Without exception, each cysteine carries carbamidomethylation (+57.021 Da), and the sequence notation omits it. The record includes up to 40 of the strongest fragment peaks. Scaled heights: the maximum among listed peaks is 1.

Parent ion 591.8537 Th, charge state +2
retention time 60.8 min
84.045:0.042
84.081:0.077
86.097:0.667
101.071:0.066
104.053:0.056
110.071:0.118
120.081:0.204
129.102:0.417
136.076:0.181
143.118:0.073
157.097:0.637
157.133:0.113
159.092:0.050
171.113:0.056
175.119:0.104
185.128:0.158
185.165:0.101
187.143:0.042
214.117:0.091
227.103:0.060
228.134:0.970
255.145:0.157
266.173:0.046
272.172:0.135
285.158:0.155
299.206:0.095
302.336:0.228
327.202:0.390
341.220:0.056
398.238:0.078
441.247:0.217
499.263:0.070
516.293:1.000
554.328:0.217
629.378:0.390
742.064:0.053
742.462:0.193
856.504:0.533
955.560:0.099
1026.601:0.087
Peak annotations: y1 +R 175.12 | y2 +P 272.17 | y4 +PF 516.29 | y5 +I 629.38 | y6 +L 742.46 | y7 +N 856.50 | y9 +AV 1026.60 | b1 +(carb)-L 157.10 | b2 +A 228.13 | b3 +V 327.20 | b4 +N 441.25 | b5 +L 554.33 | y2-NH3 255.15 | y4-NH3 499.26 | a1 129.10 | a3 299.21 | internal AV-CO 143.12 | internal AV 171.11 | internal VN 214.12 | internal AVN 285.16 | internal NLI 341.22 | internal AVNL 398.24 | L/I immonium 86.10 | F immonium 120.08
Top candidate: (carb)-LAVNLIPFPR - highly likely, 90%
Chemical formula: C56H91N15O13 | Theoretical neutral mass: 1181.6921 Da | Error: +0.6 ppm | Explained intensity: 82% | Bonds covered: 8 of 9 | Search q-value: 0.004 | Neutral mass: 1181.693 Da | Order not fixed by the main ion series: P7-F8

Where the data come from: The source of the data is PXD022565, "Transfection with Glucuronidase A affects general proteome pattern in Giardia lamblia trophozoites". The sample comes from Giardia duodenalis assemblage B. Sample details: strain: WBC6; material: trophozoites; genotype: wild type (untransfected); medium: modified TYI-S-33. Digested with trypsin. How were the spectra acquired? On Q Exactive HF, using HCD.